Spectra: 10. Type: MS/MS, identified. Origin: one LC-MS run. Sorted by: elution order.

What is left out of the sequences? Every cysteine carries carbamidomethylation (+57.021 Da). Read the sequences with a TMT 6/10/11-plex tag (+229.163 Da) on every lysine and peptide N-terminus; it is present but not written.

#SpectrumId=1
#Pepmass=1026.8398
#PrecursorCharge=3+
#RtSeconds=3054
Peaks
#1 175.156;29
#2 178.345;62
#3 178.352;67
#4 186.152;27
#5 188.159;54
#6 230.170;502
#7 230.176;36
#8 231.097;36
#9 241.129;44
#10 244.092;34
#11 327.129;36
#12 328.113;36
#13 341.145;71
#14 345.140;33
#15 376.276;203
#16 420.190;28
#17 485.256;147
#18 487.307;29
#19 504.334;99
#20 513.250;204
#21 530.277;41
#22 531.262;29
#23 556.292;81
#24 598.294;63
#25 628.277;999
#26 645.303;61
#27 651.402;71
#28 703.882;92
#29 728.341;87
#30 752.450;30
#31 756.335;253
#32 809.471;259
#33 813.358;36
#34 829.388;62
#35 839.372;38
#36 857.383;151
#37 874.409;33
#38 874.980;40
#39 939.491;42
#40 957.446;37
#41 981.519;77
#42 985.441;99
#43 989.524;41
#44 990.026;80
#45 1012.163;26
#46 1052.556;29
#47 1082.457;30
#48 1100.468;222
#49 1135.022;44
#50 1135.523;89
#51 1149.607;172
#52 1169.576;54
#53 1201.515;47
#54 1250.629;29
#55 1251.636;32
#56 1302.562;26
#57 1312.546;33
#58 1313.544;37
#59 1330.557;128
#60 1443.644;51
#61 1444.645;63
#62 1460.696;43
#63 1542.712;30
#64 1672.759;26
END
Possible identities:
- DGNNLTQDMELPDTRPAGDGTFQK (90%)
Calculated mass: 3077.5130 Da
Share of listed intensity explained: 33%
Bond coverage: 10 of 23
Neutral mass: 3077.498 Da
Peak assignments: y1 +K = 376.276; y2 +Q = 504.334; y3 +F = 651.402; y4 +T = 752.450; y5 +G = 809.471; y7 +GD = 981.519; y8 +A = 1052.556; y9 +P = 1149.607; y11^2+ +TR = 703.882; b11 = 1460.696; b13 +PD = 1672.759; b19^2+ = 1135.523; y2-NH3 = 487.307; AGD internal = 244.092; TQD-H2O internal = 327.129; PAGD internal = 341.145; TQD internal = 345.140; cleaved tag = 230.170

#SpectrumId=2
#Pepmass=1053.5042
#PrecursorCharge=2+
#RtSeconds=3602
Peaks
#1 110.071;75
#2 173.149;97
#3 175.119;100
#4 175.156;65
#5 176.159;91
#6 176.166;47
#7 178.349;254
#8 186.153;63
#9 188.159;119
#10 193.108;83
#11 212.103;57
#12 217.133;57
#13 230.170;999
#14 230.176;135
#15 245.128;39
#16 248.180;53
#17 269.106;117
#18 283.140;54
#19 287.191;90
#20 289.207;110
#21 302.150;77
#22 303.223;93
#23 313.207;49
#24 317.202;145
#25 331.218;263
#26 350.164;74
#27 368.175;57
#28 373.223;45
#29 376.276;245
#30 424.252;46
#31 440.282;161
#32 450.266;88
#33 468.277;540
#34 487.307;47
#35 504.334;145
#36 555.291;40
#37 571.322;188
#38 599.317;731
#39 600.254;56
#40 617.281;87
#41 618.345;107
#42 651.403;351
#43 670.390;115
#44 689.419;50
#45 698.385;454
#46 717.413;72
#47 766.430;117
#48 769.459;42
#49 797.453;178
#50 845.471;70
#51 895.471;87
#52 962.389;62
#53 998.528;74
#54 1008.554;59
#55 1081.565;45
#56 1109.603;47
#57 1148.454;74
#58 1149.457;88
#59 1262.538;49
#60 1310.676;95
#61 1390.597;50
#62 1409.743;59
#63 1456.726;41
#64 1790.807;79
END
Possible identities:
- SPFGVQIGEACNPNACR (90%)
Calculated mass: 2104.9985 Da
Share of listed intensity explained: 24%
Bond coverage: 8 of 16
Protein: Filamin-B (Flnb, Q80X90)
Neutral mass: 2104.994 Da
Peak assignments: y1 +R = 175.119; y5 = 617.281; y8 +ACN = 962.389; y10 +GE = 1148.454; b1 +S = 317.202; b4 +PFG = 618.345; b5 +V = 717.413; b6 +Q = 845.471; y5-NH3 = 600.254; a1 = 289.207; a5 = 689.419; cleaved tag = 230.170; y10 iso1 = 1149.457

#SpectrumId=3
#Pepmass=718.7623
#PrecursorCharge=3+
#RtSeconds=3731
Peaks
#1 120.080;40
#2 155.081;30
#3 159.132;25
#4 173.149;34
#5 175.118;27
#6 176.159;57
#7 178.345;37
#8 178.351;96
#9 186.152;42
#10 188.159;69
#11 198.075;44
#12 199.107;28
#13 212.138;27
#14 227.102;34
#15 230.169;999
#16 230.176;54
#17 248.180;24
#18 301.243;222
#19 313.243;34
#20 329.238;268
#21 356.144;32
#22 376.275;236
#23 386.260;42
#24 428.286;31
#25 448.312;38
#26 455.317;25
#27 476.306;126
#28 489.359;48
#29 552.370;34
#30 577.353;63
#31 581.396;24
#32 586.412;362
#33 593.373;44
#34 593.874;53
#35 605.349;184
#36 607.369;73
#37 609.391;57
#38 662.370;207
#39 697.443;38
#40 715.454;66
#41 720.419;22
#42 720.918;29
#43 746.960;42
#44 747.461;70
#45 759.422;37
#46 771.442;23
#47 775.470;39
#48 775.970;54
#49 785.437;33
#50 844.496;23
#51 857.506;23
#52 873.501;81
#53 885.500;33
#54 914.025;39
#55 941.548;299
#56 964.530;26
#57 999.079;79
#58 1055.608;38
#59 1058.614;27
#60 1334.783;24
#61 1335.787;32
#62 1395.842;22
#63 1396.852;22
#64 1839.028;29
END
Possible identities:
- VFEGPPKPEEPLK (99%)
Calculated mass: 2153.2705 Da
Share of listed intensity explained: 75%
Bond coverage: 11 of 12
Protein: Neutral cholesterol ester hydrolase 1 (NCEH1, Q6PIU2)
Neutral mass: 2153.265 Da
Peak assignments: y1 +K = 376.275; y2 +L = 489.359; y3 +P = 586.412; y4 +E = 715.454; y5 +E = 844.496; y6 +P = 941.548; y9^2+ +PPK = 746.960; y10^2+ +G = 775.470; b1 +V = 329.238; b2 +F = 476.306; b3 +E = 605.349; b4 +G = 662.370; b5 +P = 759.422; b7^2+ +PK = 607.369; b9^2+ +PE = 720.419; y4-H2O = 697.443; a1 = 301.243; a2 = 448.312; a3 = 577.353; GP internal = 155.081; PE-CO internal = 199.107; PE internal = 227.102; PEE internal = 356.144; PK internal = 455.317; PPK internal = 552.370; GPPK internal = 609.391; F immonium = 120.080; cleaved tag = 230.169; b9^2+ iso1 = 720.918; y9^2+ iso1 = 747.461; y10^2+ iso1 = 775.970

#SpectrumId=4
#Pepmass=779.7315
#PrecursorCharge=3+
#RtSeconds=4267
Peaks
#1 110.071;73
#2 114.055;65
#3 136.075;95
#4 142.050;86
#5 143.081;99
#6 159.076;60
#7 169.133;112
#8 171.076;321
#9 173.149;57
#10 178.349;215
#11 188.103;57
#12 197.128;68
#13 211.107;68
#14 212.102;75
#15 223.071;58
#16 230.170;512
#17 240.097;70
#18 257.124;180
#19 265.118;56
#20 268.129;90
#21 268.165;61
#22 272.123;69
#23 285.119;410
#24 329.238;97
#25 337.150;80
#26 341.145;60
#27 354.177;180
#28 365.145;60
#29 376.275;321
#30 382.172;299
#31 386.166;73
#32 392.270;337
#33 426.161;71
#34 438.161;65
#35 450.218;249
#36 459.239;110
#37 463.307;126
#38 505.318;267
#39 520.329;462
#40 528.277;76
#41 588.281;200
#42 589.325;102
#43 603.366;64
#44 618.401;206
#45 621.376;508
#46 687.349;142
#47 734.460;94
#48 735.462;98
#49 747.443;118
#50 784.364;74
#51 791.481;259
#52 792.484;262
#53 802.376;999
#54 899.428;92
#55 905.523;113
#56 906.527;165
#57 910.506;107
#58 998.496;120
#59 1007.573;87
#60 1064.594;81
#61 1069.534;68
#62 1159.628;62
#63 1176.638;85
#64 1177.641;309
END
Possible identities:
- NDEVDPVAASAEYELEK (99%)
Calculated mass: 2336.1789 Da
Share of listed intensity explained: 34%
Bond coverage: 12 of 16
Protein: Neurabin-1 (PPP1R9A, Q9ULJ8)
Neutral mass: 2336.173 Da
Peak assignments: y1 +K = 376.275; y2 +E = 505.318; y3 +L = 618.401; y4 +E = 747.443; y5 +Y = 910.506; b2 +ND = 459.239; b3 +E = 588.281; b4 +V = 687.349; b5 +D = 802.376; b6 +P = 899.428; b7 +V = 998.496; b8 +A = 1069.534; b5-H2O = 784.364; PVA internal = 268.165; Y immonium = 136.075; cleaved tag = 230.170

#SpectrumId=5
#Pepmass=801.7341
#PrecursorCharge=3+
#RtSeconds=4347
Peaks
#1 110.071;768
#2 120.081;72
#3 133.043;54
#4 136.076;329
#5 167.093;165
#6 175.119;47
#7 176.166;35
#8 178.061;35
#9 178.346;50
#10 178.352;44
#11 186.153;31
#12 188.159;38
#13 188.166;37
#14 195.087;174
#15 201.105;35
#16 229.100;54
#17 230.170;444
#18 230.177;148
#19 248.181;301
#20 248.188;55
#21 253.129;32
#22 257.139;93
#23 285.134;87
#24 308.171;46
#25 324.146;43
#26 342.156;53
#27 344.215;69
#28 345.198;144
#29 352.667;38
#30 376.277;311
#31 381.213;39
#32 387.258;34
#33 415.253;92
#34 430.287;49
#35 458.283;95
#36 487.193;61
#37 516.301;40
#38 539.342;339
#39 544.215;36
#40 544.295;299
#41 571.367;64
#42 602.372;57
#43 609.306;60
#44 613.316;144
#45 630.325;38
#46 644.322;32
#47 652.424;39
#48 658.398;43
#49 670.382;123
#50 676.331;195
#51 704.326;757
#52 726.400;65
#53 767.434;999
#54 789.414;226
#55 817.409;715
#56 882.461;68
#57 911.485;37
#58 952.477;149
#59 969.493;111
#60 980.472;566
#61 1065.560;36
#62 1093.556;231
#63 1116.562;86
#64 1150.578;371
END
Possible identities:
- NAECIYLGHFSDPMYK (99%)
Calculated mass: 2402.1805 Da
Share of listed intensity explained: 82%
Bond coverage: 15 of 15
Protein: Thrombospondin-2 (Thbs2, Q03350)
Neutral mass: 2402.180 Da
Peak assignments: y1 +K = 376.277; y2 +Y = 539.342; y3 +M = 670.382; y4 +P = 767.434; y5 +D = 882.461; y6 +S = 969.493; y7 +F = 1116.562; b1 +N = 344.215; b2 +A = 415.253; b3 +E = 544.295; b4 +C = 704.326; b5 +I = 817.409; b6 +Y = 980.472; b7 +L = 1093.556; b8 +G = 1150.578; b9^2+ +H = 644.322; a2 = 387.258; a3 = 516.301; a4 = 676.331; a5 = 789.414; a6 = 952.477; a7 = 1065.560; GH-CO internal = 167.093; GH internal = 195.087; PM-CO internal = 201.105; PM internal = 229.100; HF-CO internal = 257.139; HF internal = 285.134; LGH internal = 308.171; GHF internal = 342.156; HFSD internal = 487.193; H immonium = 110.071; F immonium = 120.081; C(cam) immonium = 133.043; Y immonium = 136.076; cleaved tag = 230.170

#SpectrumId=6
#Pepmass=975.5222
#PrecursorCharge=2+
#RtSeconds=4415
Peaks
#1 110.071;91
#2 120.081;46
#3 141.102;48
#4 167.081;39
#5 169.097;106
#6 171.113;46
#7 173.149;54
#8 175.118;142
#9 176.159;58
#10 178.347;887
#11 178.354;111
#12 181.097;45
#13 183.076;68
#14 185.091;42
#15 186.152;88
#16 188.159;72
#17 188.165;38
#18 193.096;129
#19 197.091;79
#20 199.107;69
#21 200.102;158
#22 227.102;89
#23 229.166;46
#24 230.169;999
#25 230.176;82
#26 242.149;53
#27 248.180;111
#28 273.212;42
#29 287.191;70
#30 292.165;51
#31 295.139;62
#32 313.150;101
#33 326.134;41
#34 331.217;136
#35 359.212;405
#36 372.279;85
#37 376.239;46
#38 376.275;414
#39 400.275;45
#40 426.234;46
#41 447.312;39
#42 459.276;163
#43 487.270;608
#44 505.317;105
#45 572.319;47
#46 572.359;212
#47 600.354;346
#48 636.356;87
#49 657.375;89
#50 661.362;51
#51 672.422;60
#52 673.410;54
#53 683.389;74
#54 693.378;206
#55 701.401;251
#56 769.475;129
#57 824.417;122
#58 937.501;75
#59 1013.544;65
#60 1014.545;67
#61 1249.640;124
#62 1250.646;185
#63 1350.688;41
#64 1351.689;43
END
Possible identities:
- EQLTPSQLMGMEK (99%)
Calculated mass: 1949.0368 Da
Share of listed intensity explained: 58%
Bond coverage: 10 of 12
Protein: Transcription factor A, mitochondrial (Tfam, P40630)
Neutral mass: 1949.030 Da
Peak assignments: y1 +K = 376.275; y2 +E = 505.317; y3 +M = 636.356; y4 +G = 693.378; y5 +M = 824.417; y6 +L = 937.501; y9 +PSQ = 1249.640; y10 +T = 1350.688; b1 +E = 359.212; b2 +Q = 487.270; b3 +L = 600.354; b4 +T = 701.401; b7 +PSQ = 1013.544; b4-H2O = 683.389; a1 = 331.217; a2 = 459.276; a3 = 572.359; a4 = 673.410; PSQ-H2O internal = 295.139; PSQ internal = 313.150; PSQL internal = 426.234; cleaved tag = 230.169; b7 iso1 = 1014.545; y9 iso1 = 1250.646; y10 iso1 = 1351.689

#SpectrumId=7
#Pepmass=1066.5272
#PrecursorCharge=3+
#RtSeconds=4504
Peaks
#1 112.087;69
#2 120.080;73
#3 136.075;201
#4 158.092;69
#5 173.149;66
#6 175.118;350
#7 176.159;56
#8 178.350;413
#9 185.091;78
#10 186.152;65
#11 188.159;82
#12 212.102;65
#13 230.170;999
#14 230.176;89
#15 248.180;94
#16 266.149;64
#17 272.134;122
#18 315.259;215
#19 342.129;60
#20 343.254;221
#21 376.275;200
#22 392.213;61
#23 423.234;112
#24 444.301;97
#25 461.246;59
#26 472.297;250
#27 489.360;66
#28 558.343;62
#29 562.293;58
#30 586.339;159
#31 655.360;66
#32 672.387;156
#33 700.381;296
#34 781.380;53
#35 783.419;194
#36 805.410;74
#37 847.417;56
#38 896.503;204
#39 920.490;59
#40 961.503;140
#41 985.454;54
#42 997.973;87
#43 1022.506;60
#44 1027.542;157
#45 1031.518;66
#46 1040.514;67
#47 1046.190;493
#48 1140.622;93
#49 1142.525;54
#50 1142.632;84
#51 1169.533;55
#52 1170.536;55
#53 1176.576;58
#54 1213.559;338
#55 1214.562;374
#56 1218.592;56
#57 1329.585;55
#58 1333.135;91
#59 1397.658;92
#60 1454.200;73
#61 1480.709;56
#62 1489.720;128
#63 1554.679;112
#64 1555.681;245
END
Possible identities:
- LENNM(ox)LMLPSVRPEDAGTYVCTATNR (85%)
Calculated mass: 3196.5518 Da
Share of listed intensity explained: 57%
Bond coverage: 11 of 25
Protein: Basement membrane-specific heparan sulfate proteoglycan core protein (Hspg2, Q05793)
Neutral mass: 3196.560 Da
Peak assignments: y1 +R = 175.118; y4 +ATN = 461.246; y5 +T = 562.293; y10 = 1142.525; y11 +A = 1213.559; y14 +PED = 1554.679; b1 +L = 343.254; b2 +E = 472.297; b3 +N = 586.339; b4 +N = 700.381; b5 +M(ox) = 847.417; y1-NH3 = 158.092; y2-NH3 = 272.134; b5-CH4SO = 783.419; b6-CH4SO = 896.503; b7-CH4SO = 1027.542; b8-CH4SO = 1140.622; a1 = 315.259; a2 = 444.301; a3 = 558.343; a4 = 672.387; PED internal = 342.129; R-NH3 immonium = 112.087; Y immonium = 136.075; cleaved tag = 230.170; y11 iso1 = 1214.562

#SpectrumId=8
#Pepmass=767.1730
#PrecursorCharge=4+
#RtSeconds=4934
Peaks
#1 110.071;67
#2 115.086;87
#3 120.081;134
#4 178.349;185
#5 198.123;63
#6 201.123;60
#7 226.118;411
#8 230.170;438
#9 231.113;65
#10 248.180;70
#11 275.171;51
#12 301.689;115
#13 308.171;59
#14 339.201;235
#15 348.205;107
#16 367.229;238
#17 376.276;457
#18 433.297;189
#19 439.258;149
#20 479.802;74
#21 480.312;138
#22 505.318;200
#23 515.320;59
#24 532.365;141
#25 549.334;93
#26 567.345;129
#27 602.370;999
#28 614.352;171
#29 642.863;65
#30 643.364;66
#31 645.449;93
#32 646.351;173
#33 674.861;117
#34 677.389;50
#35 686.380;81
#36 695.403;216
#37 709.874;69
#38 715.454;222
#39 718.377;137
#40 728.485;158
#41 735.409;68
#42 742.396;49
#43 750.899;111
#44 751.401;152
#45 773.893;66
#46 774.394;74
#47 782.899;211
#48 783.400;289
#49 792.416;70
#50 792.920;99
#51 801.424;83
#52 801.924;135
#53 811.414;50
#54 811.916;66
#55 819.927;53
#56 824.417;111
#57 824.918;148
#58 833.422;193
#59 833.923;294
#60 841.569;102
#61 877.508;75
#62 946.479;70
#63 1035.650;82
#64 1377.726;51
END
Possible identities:
- KIEEAM(ox)DGSETPQLFTVLPEK (99%)
Calculated mass: 3064.6611 Da
Share of listed intensity explained: 52%
Bond coverage: 11 of 20
Neutral mass: 3064.663 Da
Peak assignments: y1 +K = 376.276; y2 +E = 505.318; y3 +P = 602.370; y3^2+ = 301.689; y4 +L = 715.454; b4^2+ = 479.802; b5^2+ +A = 515.320; b7^2+ +M(ox)D = 646.351; b8^2+ +G = 674.861; b9^2+ +S = 718.377; b10^2+ +E = 782.899; b11^2+ +T = 833.422; b10-H2O^2+ = 773.893; b11-H2O^2+ = 824.417; PQL internal = 339.201; VLPE internal = 439.258; F immonium = 120.081; cleaved tag = 230.170; b10-H2O^2+ iso1 = 774.394; b10^2+ iso1 = 783.400; b11-H2O^2+ iso1 = 824.918; b11^2+ iso1 = 833.923

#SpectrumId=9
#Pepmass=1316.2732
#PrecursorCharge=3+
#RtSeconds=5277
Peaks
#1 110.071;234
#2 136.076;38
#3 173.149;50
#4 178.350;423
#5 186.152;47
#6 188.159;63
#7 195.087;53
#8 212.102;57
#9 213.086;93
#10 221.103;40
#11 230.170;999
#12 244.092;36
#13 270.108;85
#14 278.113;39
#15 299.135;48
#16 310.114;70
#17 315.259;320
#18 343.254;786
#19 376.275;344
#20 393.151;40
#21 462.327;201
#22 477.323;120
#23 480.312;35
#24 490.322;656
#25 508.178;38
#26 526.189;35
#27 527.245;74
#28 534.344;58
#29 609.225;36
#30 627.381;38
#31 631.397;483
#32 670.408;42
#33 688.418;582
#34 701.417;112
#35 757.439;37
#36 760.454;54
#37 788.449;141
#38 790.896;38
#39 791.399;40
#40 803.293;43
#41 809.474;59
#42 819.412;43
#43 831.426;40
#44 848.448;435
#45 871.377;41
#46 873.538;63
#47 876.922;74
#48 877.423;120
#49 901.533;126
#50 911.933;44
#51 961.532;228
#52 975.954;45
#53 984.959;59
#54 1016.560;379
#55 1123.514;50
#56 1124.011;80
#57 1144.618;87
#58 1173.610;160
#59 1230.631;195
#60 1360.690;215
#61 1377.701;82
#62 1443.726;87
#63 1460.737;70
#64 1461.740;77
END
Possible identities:
- LFPNSLDQTDM(ox)HGDSEYNIM(ox)FGPDICGPGTK (90%)
Calculated mass: 3945.8265 Da
Share of listed intensity explained: 85%
Bond coverage: 20 of 30
Protein: Calreticulin (CALR, P27797)
Neutral mass: 3945.798 Da
Peak assignments: y1 +K = 376.275; y2 +T = 477.323; y3 +G = 534.344; y4 +P = 631.397; y5 +G = 688.418; y6 +C = 848.448; y7 +I = 961.532; y9 +PD = 1173.610; y10 +G = 1230.631; y11 +F = 1377.701; y13^2+ +IM(ox) = 819.412; y18^2+ = 1123.514; b1 +L = 343.254; b2 +F = 490.322; b4 +PN = 701.417; b5 +S = 788.449; b6 +L = 901.533; b7 +D = 1016.560; b8 +Q = 1144.618; b10 +TD = 1360.690; y5-H2O = 670.408; y6-NH3 = 831.426; y12-CH4SO = 1460.737; b11-CH4SO = 1443.726; a1 = 315.259; a2 = 462.327; a5 = 760.454; a6 = 873.538; HG internal = 195.087; PN internal = 212.102; PD internal = 213.086; DQ internal = 244.092; GPD internal = 270.108; YN internal = 278.113; PNS internal = 299.135; HGD internal = 310.114; PNSLD internal = 527.245; H immonium = 110.071; Y immonium = 136.076; cleaved tag = 230.170; y18^2+ iso1 = 1124.011; y12-CH4SO iso1 = 1461.740

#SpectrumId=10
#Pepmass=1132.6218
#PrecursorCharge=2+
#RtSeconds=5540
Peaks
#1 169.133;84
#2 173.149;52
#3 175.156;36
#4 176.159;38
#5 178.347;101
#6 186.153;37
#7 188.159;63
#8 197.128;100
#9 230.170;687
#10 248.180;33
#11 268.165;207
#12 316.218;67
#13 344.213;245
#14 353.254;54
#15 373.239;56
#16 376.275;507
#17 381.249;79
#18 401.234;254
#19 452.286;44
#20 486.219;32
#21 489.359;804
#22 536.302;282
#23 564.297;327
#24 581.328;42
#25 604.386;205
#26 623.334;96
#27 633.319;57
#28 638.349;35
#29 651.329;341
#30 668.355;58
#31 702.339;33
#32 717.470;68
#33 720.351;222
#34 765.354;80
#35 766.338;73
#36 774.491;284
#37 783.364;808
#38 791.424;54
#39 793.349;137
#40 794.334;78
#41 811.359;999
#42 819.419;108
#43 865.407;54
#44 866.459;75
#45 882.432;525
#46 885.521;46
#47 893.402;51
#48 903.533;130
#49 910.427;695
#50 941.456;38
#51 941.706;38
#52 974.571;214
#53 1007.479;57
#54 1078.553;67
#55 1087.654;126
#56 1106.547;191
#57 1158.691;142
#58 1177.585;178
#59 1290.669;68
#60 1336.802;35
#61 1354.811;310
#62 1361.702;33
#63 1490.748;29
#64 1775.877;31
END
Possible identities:
- NGYSCVPVALAEGLDIK (99%)
Calculated mass: 2263.2288 Da
Share of listed intensity explained: 88%
Bond coverage: 16 of 16
Neutral mass: 2263.229 Da
Peak assignments: y1 +K = 376.275; y2 +I = 489.359; y3 +D = 604.386; y4 +L = 717.470; y5 +G = 774.491; y6 +E = 903.533; y7 +A = 974.571; y8 +L = 1087.654; y9 +A = 1158.691; y11 +PV = 1354.811; b1 +N = 344.213; b2 +G = 401.234; b3 +Y = 564.297; b4 +S = 651.329; b5 +C = 811.359; b6 +V = 910.427; b7 +P = 1007.479; b8 +V = 1106.547; b9 +A = 1177.585; b10 +L = 1290.669; b11 +A = 1361.702; b12 +E = 1490.748; b15 +GLD = 1775.877; y6-H2O = 885.521; y11-H2O = 1336.802; b4-H2O = 633.319; b5-H2O = 793.349; b5-NH3 = 794.334; b6-NH3 = 893.402; a1 = 316.218; a2 = 373.239; a3 = 536.302; a4 = 623.334; a5 = 783.364; a6 = 882.432; a8 = 1078.553; VP-CO internal = 169.133; VP internal = 197.128; PVA internal = 268.165; PVAL internal = 381.249; PVALA internal = 452.286; PVALAE internal = 581.328; cleaved tag = 230.170

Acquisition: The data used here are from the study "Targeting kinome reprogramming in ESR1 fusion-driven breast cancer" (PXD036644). The study covers Homo sapiens and Mus musculus. The sample: material: patient-derived xenograft tumor; clinical group: ER-positive breast cancer; fraction: 05. Digestion enzyme: trypsin. Instrument: LTQ Orbitrap, HCD.